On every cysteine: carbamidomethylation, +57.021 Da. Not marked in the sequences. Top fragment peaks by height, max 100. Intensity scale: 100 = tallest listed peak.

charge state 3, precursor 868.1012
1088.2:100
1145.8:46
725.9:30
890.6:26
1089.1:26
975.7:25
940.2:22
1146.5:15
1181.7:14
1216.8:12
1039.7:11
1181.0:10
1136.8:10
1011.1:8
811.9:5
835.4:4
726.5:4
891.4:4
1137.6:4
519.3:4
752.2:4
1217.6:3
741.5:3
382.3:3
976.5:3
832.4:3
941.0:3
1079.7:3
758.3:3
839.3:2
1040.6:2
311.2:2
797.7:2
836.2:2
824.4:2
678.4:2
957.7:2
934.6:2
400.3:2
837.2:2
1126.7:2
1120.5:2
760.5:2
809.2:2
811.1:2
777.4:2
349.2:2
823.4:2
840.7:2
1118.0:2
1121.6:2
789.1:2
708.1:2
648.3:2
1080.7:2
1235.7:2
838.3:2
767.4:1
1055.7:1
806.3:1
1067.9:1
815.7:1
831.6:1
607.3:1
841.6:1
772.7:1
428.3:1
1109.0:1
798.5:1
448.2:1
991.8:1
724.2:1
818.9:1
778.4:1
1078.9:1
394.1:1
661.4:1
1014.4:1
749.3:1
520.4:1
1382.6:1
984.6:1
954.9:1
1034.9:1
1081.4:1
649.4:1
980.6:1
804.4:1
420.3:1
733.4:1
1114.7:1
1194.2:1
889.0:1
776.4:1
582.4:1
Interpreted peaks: 519.3 -> y4; 934.6 -> y8; 741.5 -> y13^2+; 890.6 -> y16^2+; 940.2 -> y17^2+; 975.7 -> y18^2+; 1011.1 -> y19^2+; 1039.7 -> y20^2+; 1088.2 -> y21^2+; 725.9 -> y21^3+; 1145.8 -> y22^2+; 1181.0 -> y23^2+; 1216.8 -> y24^2+; 1136.8 -> y22-H2O^2+; 1126.7 -> b23-H2O^2+; 400.3 -> a5; 520.4 -> y4 isotope
Top hit: GLAAS(fo)PGAAVGQIVFDADSAKEWSAR 0.90
PTMs: formylation on S5; Calculated monoisotopic mass: 2601.2823 Da; Mass error: -0.2 ppm; Backbone bonds with an ion: 12 of 25; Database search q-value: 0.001; Protein: pyruvate, phosphate dikinase (TCDM_00696, V5BBD4); Protein's organism: Trypanosoma cruzi; Order taken from the database: G1-L2, G11-I13, V14-D18, S19-E22, W23-R26

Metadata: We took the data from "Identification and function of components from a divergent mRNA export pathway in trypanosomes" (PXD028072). The sample material stems from Trypanosoma cruzi Dm28c. Affinity-purified proteins were run into 4–12% NuPAGE gel, silver-stained, excised and digested in-gel with trypsin; peptides were analysed by nano LC-MS/MS on C18 with an Orbitrap (data-dependent CID). Proteins were subjected to digestion with trypsin. The mass spectrometer used for acquisition was LTQ Orbitrap XL ETD. Fragment m/z values are accurate only to about 0.5.